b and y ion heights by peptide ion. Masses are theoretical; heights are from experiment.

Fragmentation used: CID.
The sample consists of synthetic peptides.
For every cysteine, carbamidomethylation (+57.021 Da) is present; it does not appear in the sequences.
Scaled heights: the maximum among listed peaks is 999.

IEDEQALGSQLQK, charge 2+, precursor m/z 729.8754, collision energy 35
243.1339 ... 40 = b2
275.1714 ... 30 = y2
358.1609 ... 40 = b3
388.2554 ... 60 = y3
487.2035 ... 60 = b4
516.3140 ... 100 = y4
603.3461 ... 200 = y5
608.8120 ... 30 = y11 2+
615.2620 ... 90 = b5
660.3675 ... 999 = y6
673.3333 ... 20 = y12 2+
686.2991 ... 230 = b6
773.4516 ... 410 = y7
799.3832 ... 350 = b7
844.4887 ... 340 = y8
856.4047 ... 90 = b8
943.4367 ... 60 = b9
972.5472 ... 140 = y9
1071.4952 ... 70 = b10
1101.5898 ... 60 = y10
1184.5793 ... 80 = b11
1216.6168 ... 190 = y11
1312.6379 ... 170 = b12

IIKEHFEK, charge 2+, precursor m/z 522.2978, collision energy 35
227.1754 ... 140 = b2
276.1554 ... 40 = y2
355.2704 ... 30 = b3
409.2138 ... 729 = y6 2+
423.2238 ... 130 = y3
449.2451 ... 70 = b7 2+
465.7558 ... 490 = y7 2+
484.3130 ... 110 = b4
560.2827 ... 170 = y4
621.3719 ... 100 = b5
689.3253 ... 410 = y5
768.4403 ... 80 = b6
817.4203 ... 999 = y6
897.4828 ... 200 = b7
930.5043 ... 50 = y7

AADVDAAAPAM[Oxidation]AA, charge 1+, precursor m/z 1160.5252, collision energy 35
476.2173 ... 999 = y5
547.2545 ... 340 = y6
614.2780 ... 50 = b7
618.2916 ... 60 = y7
685.3151 ... 250 = b8
689.3287 ... 60 = y8
804.3557 ... 40 = y9
853.4050 ... 90 = b10
903.4241 ... 30 = y10
1000.4404 ... 310 = b11
1018.4510 ... 30 = y11
1071.4775 ... 410 = b12

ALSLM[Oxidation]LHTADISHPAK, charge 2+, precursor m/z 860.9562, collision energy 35
272.1605 ... 42 = b3
315.2027 ... 645 = y3
385.2445 ... 42 = b4
452.2616 ... 125 = y4
470.2484 ... 21 = y9 2+
532.2800 ... 104 = b5
535.2710 ... 21 = b10 2+
538.7778 ... 42 = y10 2+
539.2936 ... 333 = y5
595.3198 ... 104 = y11 2+
635.3290 ... 42 = b12 2+
645.3640 ... 104 = b6
652.3777 ... 999 = y6
668.8375 ... 229 = y12 2+
703.8585 ... 166 = b13 2+
725.3796 ... 208 = y13 2+
752.3848 ... 166 = b14 2+
767.4046 ... 312 = y7
768.8956 ... 437 = y14 2+
782.4229 ... 437 = b7
787.9034 ... 562 = b15 2+
825.4376 ... 146 = y15 2+
838.4418 ... 583 = y8
883.4706 ... 208 = b8
939.4894 ... 749 = y9
954.5077 ... 166 = b9
1069.5347 ... 833 = b10
1076.5483 ... 978 = y10
1182.6188 ... 354 = b11
1189.6324 ... 479 = y11
1269.6508 ... 208 = b12
1336.6678 ... 125 = y12
1406.7097 ... 687 = b13
1574.7996 ... 21 = b15

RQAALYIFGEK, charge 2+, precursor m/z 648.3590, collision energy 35
276.1554 ... 50 = y2
285.1670 ... 20 = b2
297.1683 ... 20 = y5 2+
333.1768 ... 300 = y3
352.1979 ... 20 = b6 2+
356.2041 ... 20 = b3
408.7400 ... 60 = b7 2+
427.2412 ... 60 = b4
480.2453 ... 659 = y4
482.2742 ... 40 = b8 2+
510.7849 ... 30 = b9 2+
540.3253 ... 230 = b5
575.3062 ... 20 = b10 2+
593.3293 ... 210 = y5
703.3886 ... 490 = b6
756.3926 ... 170 = y6
816.4727 ... 999 = b7
869.4767 ... 60 = y7
940.5139 ... 50 = y8
963.5411 ... 619 = b8
1011.5510 ... 40 = y9
1020.5625 ... 300 = b9
1139.6095 ... 130 = y10
1149.6051 ... 599 = b10

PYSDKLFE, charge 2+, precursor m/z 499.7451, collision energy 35
148.0604 ... 30 = y1
261.1234 ... 270 = b2
295.1288 ... 150 = y2
296.1423 ... 20 = b5 2+
348.1554 ... 50 = b3
369.6871 ... 30 = y6 2+
408.2129 ... 20 = y3
426.2185 ... 270 = b7 2+
463.1823 ... 70 = b4
536.3079 ... 50 = y4
591.2773 ... 120 = b5
651.3348 ... 60 = y5
704.3614 ... 130 = b6
738.3668 ... 999 = y6
851.4298 ... 150 = b7
901.4302 ... 230 = y7

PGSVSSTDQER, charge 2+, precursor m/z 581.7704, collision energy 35
175.1190 ... 20 = y1
242.1135 ... 120 = b3
304.1616 ... 20 = y2
324.6510 ... 20 = y5 2+
341.1819 ... 130 = b4
428.2140 ... 50 = b5
432.2201 ... 200 = y3
515.2460 ... 20 = b6
533.2440 ... 10 = y10 2+
547.2471 ... 90 = y4
616.2937 ... 10 = b7
648.2947 ... 140 = y5
731.3206 ... 120 = b8
735.3268 ... 330 = y6
822.3588 ... 999 = y7
921.4272 ... 100 = y8
988.4218 ... 30 = b10
1008.4592 ... 140 = y9
1065.4807 ... 100 = y10

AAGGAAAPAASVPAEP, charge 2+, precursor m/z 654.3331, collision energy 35
245.1132 ... 20 = y2
316.1503 ... 20 = y3
328.1616 ... 30 = b5
399.1987 ... 80 = b6
413.2031 ... 709 = y4
470.2358 ... 460 = b7
512.2715 ... 90 = y5
567.2885 ... 40 = b8
599.3035 ... 120 = y6
638.3256 ... 90 = b9
670.3406 ... 30 = y7
709.3628 ... 140 = b10
741.3777 ... 10 = y8
796.3948 ... 80 = b11
838.4305 ... 599 = y9
895.4632 ... 999 = b12
909.4677 ... 70 = y10
980.5048 ... 20 = y11
1063.5531 ... 110 = b14
1192.5957 ... 679 = b15